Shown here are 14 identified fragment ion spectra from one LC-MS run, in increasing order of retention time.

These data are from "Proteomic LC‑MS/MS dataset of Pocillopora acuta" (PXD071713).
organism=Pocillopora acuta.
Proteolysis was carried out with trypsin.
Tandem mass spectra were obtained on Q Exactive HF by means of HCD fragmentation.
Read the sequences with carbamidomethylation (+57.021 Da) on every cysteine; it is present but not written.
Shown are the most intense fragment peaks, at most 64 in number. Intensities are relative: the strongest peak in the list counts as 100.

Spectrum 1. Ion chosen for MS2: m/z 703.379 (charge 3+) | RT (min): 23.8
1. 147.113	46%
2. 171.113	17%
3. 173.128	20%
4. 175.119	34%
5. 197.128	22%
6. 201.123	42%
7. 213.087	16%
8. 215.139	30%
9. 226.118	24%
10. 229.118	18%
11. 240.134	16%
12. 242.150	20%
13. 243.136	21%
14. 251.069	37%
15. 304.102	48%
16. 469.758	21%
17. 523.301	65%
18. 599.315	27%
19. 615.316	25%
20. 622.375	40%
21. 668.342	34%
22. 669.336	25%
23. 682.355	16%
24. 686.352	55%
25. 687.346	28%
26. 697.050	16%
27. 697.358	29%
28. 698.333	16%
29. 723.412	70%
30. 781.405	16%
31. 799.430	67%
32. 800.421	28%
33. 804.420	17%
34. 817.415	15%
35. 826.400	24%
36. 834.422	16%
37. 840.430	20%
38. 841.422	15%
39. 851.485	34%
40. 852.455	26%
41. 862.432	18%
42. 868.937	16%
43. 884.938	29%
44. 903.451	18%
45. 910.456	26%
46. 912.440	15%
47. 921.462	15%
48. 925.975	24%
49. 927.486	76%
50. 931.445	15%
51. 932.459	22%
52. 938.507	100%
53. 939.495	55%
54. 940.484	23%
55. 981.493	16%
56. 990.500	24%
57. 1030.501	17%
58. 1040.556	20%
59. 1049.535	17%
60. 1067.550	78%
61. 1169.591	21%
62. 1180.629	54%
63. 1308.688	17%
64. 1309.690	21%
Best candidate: KQNEVSIQLESQTVGYRK at M+1
Assignment confidence: 99%
Identified fragments: 147.11 (y_1), 173.13 (int(SI-CO)), 201.12 (int(SI)), 215.14 (int(LE-CO)), 229.12 (int(EV)), 240.13 (b_2-NH3), 242.15 (int(IQ)), 243.14 (int(LE)), 469.76 (y_8++), 523.30 (y_4), 599.32 (b_5), 622.38 (y_5), 668.34 (b_6-H2O), 686.35 (b_6), 697.05 (precursor-H2O+++), 697.36 (precursor-NH3+++), 723.41 (y_6), 781.41 (b_7-H2O), 799.43 (b_7), 851.49 (y_7), 910.46 (b_8-NH3), 921.46 (y_8-NH3), 925.98 (y_16++), 927.49 (b_8), 938.51 (y_8), 981.49 (y_17-NH3++), 1040.56 (b_9), 1049.54 (y_9-H2O), 1067.55 (y_9), 1180.63 (y_10), 1308.69 (y_11), 1309.69 (y_11 M+1)

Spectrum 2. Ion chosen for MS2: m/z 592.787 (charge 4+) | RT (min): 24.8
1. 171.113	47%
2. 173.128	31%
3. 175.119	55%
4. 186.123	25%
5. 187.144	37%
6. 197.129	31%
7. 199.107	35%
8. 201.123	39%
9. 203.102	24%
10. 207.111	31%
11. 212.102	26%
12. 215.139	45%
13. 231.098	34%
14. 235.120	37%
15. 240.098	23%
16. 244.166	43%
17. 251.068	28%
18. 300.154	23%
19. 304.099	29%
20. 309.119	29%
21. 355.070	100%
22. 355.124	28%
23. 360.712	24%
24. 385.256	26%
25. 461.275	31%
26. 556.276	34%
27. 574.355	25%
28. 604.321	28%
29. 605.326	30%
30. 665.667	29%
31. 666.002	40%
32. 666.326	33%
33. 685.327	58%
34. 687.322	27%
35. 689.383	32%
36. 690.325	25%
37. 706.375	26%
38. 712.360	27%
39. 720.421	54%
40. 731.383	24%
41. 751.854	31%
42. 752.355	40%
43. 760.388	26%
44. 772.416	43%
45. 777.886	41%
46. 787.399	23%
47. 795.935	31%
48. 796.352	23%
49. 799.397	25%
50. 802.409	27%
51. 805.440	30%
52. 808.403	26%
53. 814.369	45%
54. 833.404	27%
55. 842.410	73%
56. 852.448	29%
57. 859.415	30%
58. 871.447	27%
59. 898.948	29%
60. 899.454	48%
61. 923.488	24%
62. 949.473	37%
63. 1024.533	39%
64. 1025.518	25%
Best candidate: EGADPTIEDETGKTAYDIAKDK at M+1
Assignment confidence: 99%
Identified fragments: 240.10 (b_3-H2O), 300.15 (int(DIA)), 355.12 (b_4-H2O), 461.28 (y_4), 574.36 (y_5), 605.33 (y_11++), 665.67 (y_18+++), 666.00 (y_18+++ M+1), 689.38 (y_6), 777.89 (y_14++), 833.40 (y_15-H2O++), 842.41 (y_15++), 852.45 (y_7), 898.95 (y_16++), 899.45 (y_16++ M+1), 923.49 (y_8), 949.47 (y_17++), 1024.53 (y_9)

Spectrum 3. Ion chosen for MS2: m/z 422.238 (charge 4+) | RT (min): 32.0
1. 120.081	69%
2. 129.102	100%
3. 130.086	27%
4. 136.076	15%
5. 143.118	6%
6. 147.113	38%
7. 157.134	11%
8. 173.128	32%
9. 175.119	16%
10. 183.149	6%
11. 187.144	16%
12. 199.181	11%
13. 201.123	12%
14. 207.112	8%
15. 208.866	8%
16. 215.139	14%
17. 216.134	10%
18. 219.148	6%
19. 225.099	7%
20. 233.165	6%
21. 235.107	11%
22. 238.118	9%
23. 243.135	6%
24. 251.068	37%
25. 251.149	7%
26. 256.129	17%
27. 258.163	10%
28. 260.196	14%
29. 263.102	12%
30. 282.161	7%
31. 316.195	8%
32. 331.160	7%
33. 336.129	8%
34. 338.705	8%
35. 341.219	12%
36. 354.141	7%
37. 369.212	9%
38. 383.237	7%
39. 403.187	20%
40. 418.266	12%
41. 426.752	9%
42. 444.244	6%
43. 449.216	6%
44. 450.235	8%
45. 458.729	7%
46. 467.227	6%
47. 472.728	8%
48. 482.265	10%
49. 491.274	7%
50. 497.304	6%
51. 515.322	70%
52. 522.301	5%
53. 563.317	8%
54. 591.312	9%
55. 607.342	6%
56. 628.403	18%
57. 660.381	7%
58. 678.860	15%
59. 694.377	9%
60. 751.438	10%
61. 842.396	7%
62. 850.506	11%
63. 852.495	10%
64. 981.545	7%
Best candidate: LSKDFLESHLPSALK at M+1
Assignment confidence: 99%
Identified fragments: 120.08 (imm F), 129.10 (y_1-H2O), 130.09 (y_1-NH3), 147.11 (y_1), 173.13 (a_2), 201.12 (b_2), 215.14 (int(LE-CO)), 216.13 (int(SK)), 225.10 (int(SH)), 235.11 (int(DF-CO)), 238.12 (int(PSA-H2O)), 243.14 (int(LE)), 251.15 (int(HL)), 256.13 (int(PSA)), 258.16 (y_5++), 260.20 (y_2), 263.10 (int(DF)), 331.16 (int(SKD)), 336.13 (int(ESH-H2O)), 354.14 (int(ESH)), 369.21 (int(LPSA)), 383.24 (y_7++), 418.27 (y_4), 426.75 (y_8++), 444.24 (b_4), 467.23 (int(LESH)), 482.27 (y_9-H2O++), 491.27 (y_9++), 497.30 (y_5-H2O), 515.32 (y_5), 563.32 (a_5), 591.31 (b_5), 628.40 (y_6), 678.86 (y_12++), 852.50 (y_8), 981.55 (y_9)

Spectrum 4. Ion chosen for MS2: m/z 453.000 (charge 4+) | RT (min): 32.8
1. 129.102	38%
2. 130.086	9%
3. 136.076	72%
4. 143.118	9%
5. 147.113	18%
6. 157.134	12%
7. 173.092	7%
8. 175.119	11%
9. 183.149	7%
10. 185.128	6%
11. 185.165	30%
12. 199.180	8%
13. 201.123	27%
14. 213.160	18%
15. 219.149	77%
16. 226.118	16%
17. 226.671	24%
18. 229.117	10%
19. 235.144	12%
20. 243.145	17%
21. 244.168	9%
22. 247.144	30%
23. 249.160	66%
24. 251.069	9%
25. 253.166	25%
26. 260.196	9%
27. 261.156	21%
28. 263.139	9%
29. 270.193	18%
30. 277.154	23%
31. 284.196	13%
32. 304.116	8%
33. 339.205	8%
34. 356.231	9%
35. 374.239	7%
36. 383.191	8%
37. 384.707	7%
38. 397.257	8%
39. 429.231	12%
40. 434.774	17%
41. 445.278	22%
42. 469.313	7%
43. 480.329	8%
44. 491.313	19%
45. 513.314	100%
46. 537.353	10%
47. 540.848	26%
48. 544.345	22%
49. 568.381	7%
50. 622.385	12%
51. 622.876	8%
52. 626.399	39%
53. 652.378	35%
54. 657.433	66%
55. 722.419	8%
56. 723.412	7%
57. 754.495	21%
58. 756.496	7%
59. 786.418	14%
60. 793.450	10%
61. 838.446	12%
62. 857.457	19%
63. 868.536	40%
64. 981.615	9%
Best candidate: LRPLGDADLAEM[Oxidation]LHLK at M+1
Assignment confidence: 99%
Identified fragments: 129.10 (y_1-H2O), 130.09 (y_1-NH3), 147.11 (y_1), 175.12 (b_3-H2O++), 253.17 (b_2-NH3), 260.20 (y_2), 270.19 (b_2), 384.71 (y_6-H2O++), 397.26 (y_3), 429.23 (y_7++), 480.33 (b_4), 537.35 (b_5), 652.38 (b_6), 722.42 (y_6-CH4SO), 723.41 (b_7), 786.42 (y_6), 838.45 (b_8), 857.46 (y_7)

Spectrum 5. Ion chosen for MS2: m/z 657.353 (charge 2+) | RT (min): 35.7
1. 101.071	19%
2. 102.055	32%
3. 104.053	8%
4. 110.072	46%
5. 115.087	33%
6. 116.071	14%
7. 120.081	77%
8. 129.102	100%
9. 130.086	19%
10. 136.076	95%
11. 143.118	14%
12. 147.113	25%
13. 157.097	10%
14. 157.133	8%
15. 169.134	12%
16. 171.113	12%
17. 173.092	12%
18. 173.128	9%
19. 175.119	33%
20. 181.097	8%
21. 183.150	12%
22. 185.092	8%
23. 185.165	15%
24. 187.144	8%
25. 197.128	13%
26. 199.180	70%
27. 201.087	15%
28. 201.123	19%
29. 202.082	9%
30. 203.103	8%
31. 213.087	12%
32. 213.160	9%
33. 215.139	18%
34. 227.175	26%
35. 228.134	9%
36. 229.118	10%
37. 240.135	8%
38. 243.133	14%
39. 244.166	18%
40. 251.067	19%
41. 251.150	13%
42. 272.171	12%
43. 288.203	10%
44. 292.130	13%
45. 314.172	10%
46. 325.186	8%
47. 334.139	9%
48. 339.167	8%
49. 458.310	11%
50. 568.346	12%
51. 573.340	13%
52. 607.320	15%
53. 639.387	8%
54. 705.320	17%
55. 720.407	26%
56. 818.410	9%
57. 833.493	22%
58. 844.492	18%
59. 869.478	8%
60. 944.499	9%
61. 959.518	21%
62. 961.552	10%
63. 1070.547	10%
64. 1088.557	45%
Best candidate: TSYQIIFEGVR at M+1
Assignment confidence: 85%
Identified fragments: 101.07 (imm Q), 102.06 (imm E), 120.08 (imm F), 136.08 (imm Y), 175.12 (y_1), 334.14 (b_3-H2O), 607.32 (y_5), 720.41 (y_6), 833.49 (y_7), 961.55 (y_8)

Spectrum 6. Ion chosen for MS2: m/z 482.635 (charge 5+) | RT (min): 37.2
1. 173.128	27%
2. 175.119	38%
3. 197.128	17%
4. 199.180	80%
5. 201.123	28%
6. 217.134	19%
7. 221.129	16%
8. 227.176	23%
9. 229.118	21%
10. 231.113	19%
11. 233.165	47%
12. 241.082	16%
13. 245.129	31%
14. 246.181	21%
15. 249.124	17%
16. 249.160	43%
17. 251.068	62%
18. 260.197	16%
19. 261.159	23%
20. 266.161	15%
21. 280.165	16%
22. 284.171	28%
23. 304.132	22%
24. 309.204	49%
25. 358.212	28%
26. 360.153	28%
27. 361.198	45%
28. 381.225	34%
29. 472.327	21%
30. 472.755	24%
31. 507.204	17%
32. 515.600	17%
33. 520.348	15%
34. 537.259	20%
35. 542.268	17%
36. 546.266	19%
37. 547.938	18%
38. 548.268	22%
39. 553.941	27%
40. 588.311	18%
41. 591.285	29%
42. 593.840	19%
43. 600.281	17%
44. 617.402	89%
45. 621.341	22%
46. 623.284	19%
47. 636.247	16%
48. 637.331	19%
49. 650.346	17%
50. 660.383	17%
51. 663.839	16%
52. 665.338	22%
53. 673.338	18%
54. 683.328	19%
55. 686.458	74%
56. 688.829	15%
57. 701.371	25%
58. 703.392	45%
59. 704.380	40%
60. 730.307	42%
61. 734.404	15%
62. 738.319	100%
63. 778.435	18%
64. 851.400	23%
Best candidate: FTEEELDSIKQELYHFDHK at M+1
Assignment confidence: 90%
Identified fragments: 221.13 (a_2), 231.11 (b_2-H2O), 249.12 (b_2), 266.16 (y_2-H2O), 284.17 (y_2), 360.15 (b_3-H2O), 507.20 (b_4), 515.60 (y_12+++), 546.27 (y_4), 553.94 (y_13+++), 600.28 (y_9-NH3++), 636.25 (b_5), 663.84 (y_10-H2O++), 683.33 (y_5)

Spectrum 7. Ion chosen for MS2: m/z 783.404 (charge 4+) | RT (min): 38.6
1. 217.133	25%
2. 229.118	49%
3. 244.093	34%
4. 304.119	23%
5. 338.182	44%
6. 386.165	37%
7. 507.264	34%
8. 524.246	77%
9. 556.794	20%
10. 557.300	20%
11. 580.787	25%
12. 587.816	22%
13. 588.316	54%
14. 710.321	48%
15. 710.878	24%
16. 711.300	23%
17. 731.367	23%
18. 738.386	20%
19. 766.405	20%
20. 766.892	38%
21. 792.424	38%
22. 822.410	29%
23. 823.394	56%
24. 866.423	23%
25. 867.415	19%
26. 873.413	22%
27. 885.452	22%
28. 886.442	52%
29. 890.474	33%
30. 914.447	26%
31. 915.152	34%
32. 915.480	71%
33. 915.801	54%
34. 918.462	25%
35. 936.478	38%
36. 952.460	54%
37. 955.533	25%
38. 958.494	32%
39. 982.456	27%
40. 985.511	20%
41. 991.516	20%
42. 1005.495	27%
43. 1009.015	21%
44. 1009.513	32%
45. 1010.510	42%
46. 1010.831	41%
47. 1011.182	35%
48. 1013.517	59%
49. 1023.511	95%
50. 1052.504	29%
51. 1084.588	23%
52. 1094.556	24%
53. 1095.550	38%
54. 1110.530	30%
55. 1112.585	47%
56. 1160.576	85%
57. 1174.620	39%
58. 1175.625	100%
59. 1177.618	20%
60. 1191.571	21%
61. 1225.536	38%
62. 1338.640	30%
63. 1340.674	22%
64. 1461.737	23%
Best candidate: VGNDPVRFQVIDQQATSLHSLIADGEYR at M+2
Assignment confidence: 99%
Identified fragments: 229.12 (int(ID)), 244.09 (int(DQ)), 338.18 (y_2), 386.17 (b_4), 507.26 (b_9++), 524.25 (y_4), 556.79 (b_10++), 557.30 (b_10++ M+1), 580.79 (y_10++), 710.32 (y_6), 731.37 (y_13++), 738.39 (b_7), 766.89 (y_14++), 822.41 (y_15-NH3++), 823.39 (y_7), 885.45 (b_8), 886.44 (y_16-NH3++), 915.15 (y_24+++), 915.48 (y_24+++ M+1), 918.46 (y_8-H2O), 936.48 (y_8), 952.46 (y_17++), 985.51 (b_27+++), 991.52 (y_26+++), 1005.50 (y_9-H2O), 1009.02 (y_18++), 1009.51 (y_18++ M+1), 1010.51 (y_27+++), 1013.52 (b_9), 1023.51 (y_9), 1084.59 (a_10), 1094.56 (b_10-H2O), 1095.55 (b_10-NH3), 1112.59 (b_10), 1160.58 (y_10), 1340.67 (b_12), 1461.74 (y_13)

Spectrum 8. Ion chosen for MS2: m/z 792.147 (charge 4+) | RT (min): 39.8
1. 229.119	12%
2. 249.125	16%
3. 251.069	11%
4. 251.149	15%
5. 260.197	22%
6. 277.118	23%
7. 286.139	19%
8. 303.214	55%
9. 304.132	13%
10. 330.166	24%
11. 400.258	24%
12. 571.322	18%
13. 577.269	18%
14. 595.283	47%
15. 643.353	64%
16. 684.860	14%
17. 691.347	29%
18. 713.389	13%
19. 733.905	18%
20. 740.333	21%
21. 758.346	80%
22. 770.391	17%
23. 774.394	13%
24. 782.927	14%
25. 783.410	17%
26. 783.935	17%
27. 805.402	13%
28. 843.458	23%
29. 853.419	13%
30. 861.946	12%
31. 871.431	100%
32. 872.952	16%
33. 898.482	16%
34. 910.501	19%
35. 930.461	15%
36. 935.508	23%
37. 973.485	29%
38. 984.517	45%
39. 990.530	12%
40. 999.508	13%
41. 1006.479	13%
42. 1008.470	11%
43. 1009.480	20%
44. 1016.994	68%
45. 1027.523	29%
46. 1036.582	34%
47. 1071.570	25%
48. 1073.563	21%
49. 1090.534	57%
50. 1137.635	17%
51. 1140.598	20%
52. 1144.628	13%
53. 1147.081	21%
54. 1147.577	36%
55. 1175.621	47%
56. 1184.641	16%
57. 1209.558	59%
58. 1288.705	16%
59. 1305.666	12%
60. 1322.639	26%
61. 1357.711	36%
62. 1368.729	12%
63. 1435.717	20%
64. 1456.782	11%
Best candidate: HLENTYIIFSSDNGFHLGQFSLPQDKR at M+2
Assignment confidence: 99%
Identified fragments: 251.15 (b_2), 303.21 (y_2), 577.27 (b_5-H2O), 595.28 (b_5), 643.35 (y_5), 713.39 (y_12++), 740.33 (b_6-H2O), 758.35 (b_6), 843.46 (y_7), 853.42 (b_7-H2O), 871.43 (b_7), 973.49 (y_17++), 984.52 (b_8), 990.53 (y_8), 1008.47 (y_18-NH3++), 1016.99 (y_18++), 1090.53 (y_19++), 1147.08 (y_20++), 1147.58 (y_20++ M+1), 1175.62 (y_10), 1288.71 (y_11), 1305.67 (b_11)

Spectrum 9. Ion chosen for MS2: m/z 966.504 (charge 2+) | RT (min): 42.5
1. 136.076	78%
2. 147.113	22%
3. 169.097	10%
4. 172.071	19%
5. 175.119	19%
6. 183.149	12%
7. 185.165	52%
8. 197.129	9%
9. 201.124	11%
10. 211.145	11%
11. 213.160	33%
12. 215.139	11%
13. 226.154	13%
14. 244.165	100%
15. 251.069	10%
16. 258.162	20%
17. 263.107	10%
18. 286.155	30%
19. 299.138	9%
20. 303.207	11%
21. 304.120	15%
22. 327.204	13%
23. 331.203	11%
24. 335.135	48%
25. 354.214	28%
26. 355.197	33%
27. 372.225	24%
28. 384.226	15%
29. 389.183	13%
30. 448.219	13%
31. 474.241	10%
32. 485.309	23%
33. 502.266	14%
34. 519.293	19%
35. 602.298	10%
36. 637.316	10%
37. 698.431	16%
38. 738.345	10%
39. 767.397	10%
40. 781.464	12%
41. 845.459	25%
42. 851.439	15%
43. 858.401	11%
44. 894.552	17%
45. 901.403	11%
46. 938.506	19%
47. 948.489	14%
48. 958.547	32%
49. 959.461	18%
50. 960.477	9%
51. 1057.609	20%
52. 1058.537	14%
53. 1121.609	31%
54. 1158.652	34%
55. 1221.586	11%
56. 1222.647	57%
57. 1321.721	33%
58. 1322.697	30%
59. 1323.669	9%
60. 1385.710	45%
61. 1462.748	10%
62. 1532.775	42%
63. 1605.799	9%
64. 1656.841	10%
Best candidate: WVIPLTYVTQQNPSER at M+1
Assignment confidence: 90%
Identified fragments: 136.08 (imm Y), 175.12 (y_1), 258.16 (a_2), 286.16 (b_2), 602.30 (y_5), 858.40 (y_7), 959.46 (y_8), 1058.54 (y_9), 1221.59 (y_10), 1532.78 (y_13)

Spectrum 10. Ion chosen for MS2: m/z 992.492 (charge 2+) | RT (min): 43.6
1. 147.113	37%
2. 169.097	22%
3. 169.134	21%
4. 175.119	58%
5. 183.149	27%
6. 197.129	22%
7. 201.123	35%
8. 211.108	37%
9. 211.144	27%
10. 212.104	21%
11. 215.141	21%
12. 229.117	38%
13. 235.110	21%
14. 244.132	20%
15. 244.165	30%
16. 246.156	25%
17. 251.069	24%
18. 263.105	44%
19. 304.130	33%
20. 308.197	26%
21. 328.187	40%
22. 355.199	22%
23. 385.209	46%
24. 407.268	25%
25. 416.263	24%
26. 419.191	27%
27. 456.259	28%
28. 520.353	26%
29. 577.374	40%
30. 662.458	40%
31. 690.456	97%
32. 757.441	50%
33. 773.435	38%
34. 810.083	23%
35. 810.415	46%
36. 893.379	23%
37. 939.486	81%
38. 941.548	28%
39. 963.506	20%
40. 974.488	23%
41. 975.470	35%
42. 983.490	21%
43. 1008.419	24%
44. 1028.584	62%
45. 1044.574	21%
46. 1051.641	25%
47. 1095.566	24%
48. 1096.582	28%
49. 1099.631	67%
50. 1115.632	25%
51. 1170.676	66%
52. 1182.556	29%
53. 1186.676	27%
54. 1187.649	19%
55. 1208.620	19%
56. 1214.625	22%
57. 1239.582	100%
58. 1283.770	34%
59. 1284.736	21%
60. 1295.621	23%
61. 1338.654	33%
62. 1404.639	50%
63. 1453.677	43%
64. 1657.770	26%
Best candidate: YAM[Oxidation]CSALAASALPALVMAR at M+1
Assignment confidence: 99%
Identified fragments: 175.12 (y_1), 235.11 (b_2), 246.16 (y_2), 757.44 (y_7), 941.55 (y_9), 983.49 (precursor-NH3++), 1028.58 (y_10), 1099.63 (y_11), 1170.68 (y_12), 1283.77 (y_13)

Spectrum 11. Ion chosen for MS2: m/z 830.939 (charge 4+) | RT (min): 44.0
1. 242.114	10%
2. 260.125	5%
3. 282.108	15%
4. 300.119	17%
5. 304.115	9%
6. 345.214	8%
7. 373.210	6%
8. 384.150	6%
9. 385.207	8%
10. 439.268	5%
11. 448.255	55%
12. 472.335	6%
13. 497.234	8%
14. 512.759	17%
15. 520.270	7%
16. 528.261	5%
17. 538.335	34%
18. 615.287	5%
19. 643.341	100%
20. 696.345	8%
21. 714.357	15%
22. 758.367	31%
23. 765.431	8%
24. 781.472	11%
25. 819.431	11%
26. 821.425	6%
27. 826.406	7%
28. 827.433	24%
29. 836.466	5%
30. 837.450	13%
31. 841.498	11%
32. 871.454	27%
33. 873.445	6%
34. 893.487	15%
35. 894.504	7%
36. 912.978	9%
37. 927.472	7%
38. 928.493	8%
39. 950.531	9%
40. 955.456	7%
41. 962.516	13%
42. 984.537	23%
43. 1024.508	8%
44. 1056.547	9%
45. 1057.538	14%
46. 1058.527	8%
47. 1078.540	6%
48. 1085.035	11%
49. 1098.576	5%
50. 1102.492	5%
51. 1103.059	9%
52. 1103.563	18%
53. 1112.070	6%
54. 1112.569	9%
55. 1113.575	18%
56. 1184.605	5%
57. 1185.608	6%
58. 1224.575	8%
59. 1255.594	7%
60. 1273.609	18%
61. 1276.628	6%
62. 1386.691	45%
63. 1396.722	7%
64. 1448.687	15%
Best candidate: HGFSVSVITESEIPKVNVPDSILLDPGDNIK at M+1
Assignment confidence: 99%
Identified fragments: 282.11 (int(PDS-H2O)), 300.12 (int(PDS)), 373.21 (int(SVSV)), 384.15 (int(PGDN)), 439.27 (int(PKVN)), 497.23 (int(PGDNI)), 520.27 (b_10-H2O++), 528.26 (b_5), 538.34 (int(PKVNV)), 615.29 (b_6), 643.34 (y_6), 696.35 (b_7-H2O), 714.36 (b_7), 758.37 (y_7), 827.43 (b_8), 871.45 (y_8), 912.98 (b_17++), 928.49 (b_9), 962.52 (b_18++), 984.54 (y_9), 1057.54 (b_10), 1103.06 (b_21-H2O++), 1103.56 (b_21-NH3++), 1112.07 (b_21++), 1112.57 (b_21++ M+1), 1255.59 (b_12-H2O), 1273.61 (b_12), 1386.69 (b_13), 1396.72 (y_13)

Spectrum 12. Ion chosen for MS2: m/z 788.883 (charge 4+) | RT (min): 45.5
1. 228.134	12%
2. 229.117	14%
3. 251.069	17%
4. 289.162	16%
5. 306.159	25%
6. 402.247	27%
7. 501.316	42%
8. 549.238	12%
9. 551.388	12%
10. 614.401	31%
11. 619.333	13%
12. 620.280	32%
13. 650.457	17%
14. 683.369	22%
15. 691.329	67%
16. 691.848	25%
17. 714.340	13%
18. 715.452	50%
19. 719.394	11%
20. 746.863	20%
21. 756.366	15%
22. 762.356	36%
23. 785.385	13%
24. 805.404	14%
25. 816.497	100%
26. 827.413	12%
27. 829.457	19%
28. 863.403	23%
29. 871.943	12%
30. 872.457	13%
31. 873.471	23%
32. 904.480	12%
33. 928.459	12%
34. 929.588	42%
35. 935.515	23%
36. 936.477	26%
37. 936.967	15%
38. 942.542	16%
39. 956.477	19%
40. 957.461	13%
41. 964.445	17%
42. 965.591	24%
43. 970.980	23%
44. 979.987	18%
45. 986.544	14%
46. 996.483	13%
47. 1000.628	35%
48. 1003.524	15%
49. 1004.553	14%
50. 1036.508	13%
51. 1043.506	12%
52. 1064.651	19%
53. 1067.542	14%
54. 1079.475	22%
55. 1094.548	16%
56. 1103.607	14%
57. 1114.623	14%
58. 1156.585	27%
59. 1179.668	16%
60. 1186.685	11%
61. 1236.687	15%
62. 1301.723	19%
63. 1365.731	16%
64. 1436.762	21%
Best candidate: RELGEELESLKSELEESIDTTAAAQDMR at M+2
Assignment confidence: 99%
Identified fragments: 306.16 (y_2), 549.24 (y_4), 620.28 (y_5), 691.33 (y_6), 714.34 (b_6), 762.36 (y_7), 827.41 (b_7), 863.40 (y_8), 871.94 (b_15++), 936.48 (b_16++), 956.48 (b_8), 964.45 (y_9), 970.98 (b_17-H2O++), 979.99 (b_17++), 1036.51 (b_18++), 1043.51 (b_9), 1079.48 (y_10), 1156.59 (b_10)

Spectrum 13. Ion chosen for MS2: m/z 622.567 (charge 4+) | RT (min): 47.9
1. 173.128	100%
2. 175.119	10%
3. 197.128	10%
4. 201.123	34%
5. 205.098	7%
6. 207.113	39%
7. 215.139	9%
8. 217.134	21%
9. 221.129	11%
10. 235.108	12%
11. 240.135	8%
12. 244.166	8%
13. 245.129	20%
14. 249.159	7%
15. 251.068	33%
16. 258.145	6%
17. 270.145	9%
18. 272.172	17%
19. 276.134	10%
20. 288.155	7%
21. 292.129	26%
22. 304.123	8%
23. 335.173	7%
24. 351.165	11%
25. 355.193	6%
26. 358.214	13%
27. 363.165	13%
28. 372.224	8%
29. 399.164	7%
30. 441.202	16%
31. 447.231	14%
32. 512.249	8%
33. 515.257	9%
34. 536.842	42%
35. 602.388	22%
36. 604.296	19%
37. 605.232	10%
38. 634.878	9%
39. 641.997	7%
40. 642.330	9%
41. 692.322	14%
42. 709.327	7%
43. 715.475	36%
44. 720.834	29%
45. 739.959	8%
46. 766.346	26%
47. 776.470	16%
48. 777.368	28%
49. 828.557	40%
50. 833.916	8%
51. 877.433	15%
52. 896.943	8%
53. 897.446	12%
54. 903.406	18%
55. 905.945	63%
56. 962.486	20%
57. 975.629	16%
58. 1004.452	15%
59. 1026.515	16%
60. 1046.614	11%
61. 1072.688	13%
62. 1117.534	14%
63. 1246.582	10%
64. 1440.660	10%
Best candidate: SLSFGAIGSILGHELTHGFDNTGR at M+1
Assignment confidence: 99%
Identified fragments: 173.13 (a_2), 175.12 (y_1), 197.13 (int(LT-H2O)), 201.12 (b_2), 205.10 (int(FG)), 207.11 (int(SF-CO)), 215.14 (int(LT)), 235.11 (int(SF)), 240.14 (int(IGS-H2O)), 258.15 (int(IGS)), 270.15 (b_3-H2O), 276.13 (int(FGA)), 288.16 (b_3), 292.13 (int(SFG)), 363.17 (int(SFGA)), 447.23 (y_4), 604.30 (y_17+++), 642.00 (y_18+++), 642.33 (b_19+++), 692.32 (y_12++), 709.33 (y_6), 720.83 (y_13++), 766.35 (y_7), 777.37 (y_14++), 833.92 (y_15++), 877.43 (y_16++), 896.94 (y_17-H2O++), 897.45 (y_17-H2O++ M+1), 903.41 (y_8), 905.95 (y_17++), 962.49 (y_18++), 1004.45 (y_9), 1026.52 (y_20++), 1117.53 (y_10), 1246.58 (y_11), 1440.66 (y_13)

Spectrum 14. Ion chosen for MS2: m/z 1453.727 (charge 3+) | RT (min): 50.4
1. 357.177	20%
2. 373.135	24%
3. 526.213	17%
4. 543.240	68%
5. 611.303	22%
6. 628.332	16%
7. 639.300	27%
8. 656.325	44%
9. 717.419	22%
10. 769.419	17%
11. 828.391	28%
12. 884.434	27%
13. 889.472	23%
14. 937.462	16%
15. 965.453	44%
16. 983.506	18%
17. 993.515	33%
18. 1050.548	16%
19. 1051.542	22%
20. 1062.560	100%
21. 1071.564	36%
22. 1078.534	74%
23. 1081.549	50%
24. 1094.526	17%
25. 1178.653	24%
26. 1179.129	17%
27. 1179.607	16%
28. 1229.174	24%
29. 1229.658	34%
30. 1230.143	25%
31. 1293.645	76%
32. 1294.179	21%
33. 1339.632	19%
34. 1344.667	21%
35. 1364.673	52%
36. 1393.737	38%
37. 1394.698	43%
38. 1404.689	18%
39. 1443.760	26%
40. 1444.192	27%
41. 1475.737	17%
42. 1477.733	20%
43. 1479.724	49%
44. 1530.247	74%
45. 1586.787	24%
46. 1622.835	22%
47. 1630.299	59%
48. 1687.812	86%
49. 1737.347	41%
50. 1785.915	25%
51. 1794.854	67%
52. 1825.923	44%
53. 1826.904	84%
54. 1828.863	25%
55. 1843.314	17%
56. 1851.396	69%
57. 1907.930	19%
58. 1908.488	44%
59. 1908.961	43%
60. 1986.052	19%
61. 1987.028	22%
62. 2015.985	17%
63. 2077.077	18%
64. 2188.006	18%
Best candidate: AVENEILDVDSLTGDEAETTLRPPSNLIAPDVFTLEESTR at M+2
Assignment confidence: 90%
Identified fragments: 357.18 (int(NEI)), 373.14 (int(ENE)), 526.21 (b_5-NH3), 543.24 (b_5), 628.33 (a_6), 639.30 (b_6-NH3), 656.33 (b_6), 769.42 (b_7), 884.43 (b_8), 965.45 (y_8-NH3), 983.51 (b_9), 993.52 (y_18++), 1062.56 (y_19-H2O++), 1071.56 (y_19++), 1081.55 (y_9), 1229.17 (y_22++), 1293.65 (y_11), 1364.67 (y_12), 1393.74 (y_25++), 1477.73 (y_13), 1479.72 (y_27++), 1530.25 (y_28++), 1586.79 (y_29++), 1630.30 (y_30++), 1687.81 (y_31++), 1737.35 (y_32++), 1794.85 (y_33++), 1851.40 (y_34++), 1907.93 (y_35++), 1986.05 (y_18)